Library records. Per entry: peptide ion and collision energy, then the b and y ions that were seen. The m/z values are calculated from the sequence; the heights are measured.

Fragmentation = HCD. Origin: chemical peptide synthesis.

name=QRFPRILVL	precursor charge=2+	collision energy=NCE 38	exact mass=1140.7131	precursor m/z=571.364
n	Product m/z	RelativeIntensity [%]	ion
1	857.561	100	y7
2	343.198	95	b5^2
3	132.102	88	y1
4	710.492	74	y6
5	456.282	50	b7^2
6	505.817	50	b8^2
7	285.167	42	b2
8	231.170	35	y2
9	432.235	27	b3
$$$$

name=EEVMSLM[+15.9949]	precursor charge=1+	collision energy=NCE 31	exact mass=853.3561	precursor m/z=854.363
n	Product m/z	RelativeIntensity [%]	ion
1	166.053	100	y1
2	279.137	62	y2
3	358.161	60	b3
4	259.092	58	b2
5	366.169	35	y3
6	497.210	23	y4
7	489.201	7	b4
8	576.233	7	b5
9	596.278	4	y5
$$$$

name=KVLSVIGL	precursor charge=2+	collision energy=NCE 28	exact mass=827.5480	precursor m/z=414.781
n	Product m/z	RelativeIntensity [%]	ion
1	189.123	100	y2
2	527.355	60	b5
3	640.439	49	b6
4	132.102	38	y1
5	697.461	25	b7
6	302.207	15	y3
7	341.255	11	b3
8	428.287	4	b4
9	228.171	3	b2
10	320.723	2	b6^2
11	349.234	1	b7^2
12	488.308	1	y5
$$$$

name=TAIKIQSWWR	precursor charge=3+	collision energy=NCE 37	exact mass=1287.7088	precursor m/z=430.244
n	Product m/z	RelativeIntensity [%]	ion
1	875.452	100	y6
2	762.368	79	y5
3	634.310	47	y4
4	175.119	35	y1
5	1003.547	26	y7
6	173.092	24	b2
7	361.198	24	y2
8	547.278	18	y3
9	502.277	16	y7^2
10	286.176	2	b3
11	527.355	1	b5
12	558.819	1	y8^2
$$$$